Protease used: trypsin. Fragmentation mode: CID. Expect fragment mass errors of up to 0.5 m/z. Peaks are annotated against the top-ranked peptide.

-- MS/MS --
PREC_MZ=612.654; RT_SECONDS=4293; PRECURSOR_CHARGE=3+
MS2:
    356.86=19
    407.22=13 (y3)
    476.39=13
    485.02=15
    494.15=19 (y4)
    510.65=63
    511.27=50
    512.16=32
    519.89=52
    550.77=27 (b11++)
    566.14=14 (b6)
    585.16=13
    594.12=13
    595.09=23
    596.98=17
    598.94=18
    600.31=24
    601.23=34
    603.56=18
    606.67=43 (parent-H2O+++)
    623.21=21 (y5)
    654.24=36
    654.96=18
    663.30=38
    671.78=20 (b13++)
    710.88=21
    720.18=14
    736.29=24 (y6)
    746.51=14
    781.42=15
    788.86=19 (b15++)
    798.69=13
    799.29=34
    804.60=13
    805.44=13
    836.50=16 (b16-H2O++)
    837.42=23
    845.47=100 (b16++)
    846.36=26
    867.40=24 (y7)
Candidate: AGKPVICATQMLESM(ox)IK
Confidence: 0.99
Intensity explained: 33% | Bond coverage: 8 of 16 | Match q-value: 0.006